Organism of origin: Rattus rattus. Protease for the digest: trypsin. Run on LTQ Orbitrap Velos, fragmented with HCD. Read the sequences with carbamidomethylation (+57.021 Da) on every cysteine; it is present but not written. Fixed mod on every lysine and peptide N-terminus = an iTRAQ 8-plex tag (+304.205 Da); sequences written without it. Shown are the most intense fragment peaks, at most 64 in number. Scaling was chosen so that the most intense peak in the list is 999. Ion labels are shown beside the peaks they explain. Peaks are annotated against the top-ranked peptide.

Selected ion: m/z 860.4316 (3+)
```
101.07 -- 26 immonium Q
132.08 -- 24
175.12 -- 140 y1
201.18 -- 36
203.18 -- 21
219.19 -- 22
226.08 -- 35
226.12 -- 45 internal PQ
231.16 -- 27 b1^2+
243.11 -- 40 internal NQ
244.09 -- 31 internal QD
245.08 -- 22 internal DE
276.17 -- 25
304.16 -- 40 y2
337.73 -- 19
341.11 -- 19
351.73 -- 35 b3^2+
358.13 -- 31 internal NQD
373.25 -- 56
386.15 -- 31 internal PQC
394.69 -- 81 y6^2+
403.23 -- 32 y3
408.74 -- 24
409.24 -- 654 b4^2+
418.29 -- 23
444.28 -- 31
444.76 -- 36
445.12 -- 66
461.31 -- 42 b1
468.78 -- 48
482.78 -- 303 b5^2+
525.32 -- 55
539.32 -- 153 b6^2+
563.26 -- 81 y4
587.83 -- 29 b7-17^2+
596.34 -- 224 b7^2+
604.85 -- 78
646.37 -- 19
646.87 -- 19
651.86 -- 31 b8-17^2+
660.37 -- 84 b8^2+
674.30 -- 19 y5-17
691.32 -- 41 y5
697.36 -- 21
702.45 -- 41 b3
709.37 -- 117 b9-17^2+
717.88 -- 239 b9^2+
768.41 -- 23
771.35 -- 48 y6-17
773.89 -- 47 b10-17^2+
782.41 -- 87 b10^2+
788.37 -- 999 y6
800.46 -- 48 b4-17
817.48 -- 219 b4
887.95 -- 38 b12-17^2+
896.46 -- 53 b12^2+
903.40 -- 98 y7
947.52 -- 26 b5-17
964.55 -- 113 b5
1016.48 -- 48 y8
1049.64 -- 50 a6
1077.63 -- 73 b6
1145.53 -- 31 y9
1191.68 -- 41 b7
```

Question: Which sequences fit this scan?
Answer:
1) RIQDFLNQDELDPQCVER	secure

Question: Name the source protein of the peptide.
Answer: ATP-binding cassette sub-family C member 3 (Abcc3, O88563, Rattus norvegicus), residues 599 to 616.

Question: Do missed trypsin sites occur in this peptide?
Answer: Missed cleavage count: 1; located after R1.